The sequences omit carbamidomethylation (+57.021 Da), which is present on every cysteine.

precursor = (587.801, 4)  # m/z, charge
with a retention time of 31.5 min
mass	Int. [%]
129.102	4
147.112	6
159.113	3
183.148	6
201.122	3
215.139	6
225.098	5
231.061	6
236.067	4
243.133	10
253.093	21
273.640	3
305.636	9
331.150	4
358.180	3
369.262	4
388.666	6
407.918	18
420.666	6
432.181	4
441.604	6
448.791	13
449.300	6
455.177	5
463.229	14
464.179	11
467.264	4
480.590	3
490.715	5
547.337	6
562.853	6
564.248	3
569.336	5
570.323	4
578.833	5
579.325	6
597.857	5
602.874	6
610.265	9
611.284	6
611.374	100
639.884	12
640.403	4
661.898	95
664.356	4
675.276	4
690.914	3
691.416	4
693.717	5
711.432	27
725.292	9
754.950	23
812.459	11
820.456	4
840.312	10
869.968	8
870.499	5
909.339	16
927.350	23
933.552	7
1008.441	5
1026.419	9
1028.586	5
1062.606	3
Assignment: DHPLM(ox)DDSVTPIDNRPRLIK (0.90)
Modified residues: oxidation on M5
Matched intensity: 73%
Protein match: Semaphorin-4D (SEMA4D, Q92854)
Residues: 396-415
Protein's organism: Homo sapiens
Precursor neutral mass: 2347.175 Da
Assigned peaks: y1 = 147.112, y7^2 = 448.791, y9^2 = 562.853, y10^2 = 611.374, y10^3 = 407.918, y11^2 = 661.898, y11^3 = 441.604, y12^2 = 711.432, y13^2 = 754.950, y14^2 = 812.459, y15^2 = 869.968, b2 = 253.093, b4 = 463.229, b5 = 610.265, b5^2 = 305.636, b6 = 725.292, b7 = 840.312, b7^2 = 420.666, b8 = 927.350, b8^2 = 464.179, b9 = 1026.419, y1-H2O = 129.102, b8-H2O = 909.339, b8-H2O^2 = 455.177, a2 = 225.098, int(VT) = 201.122, int(DD) = 231.061, int(PLM(ox)) = 358.180

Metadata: Sampled organism(s): Homo sapiens. The digest was prepared with trypsin. Peptides were fragmented with HCD.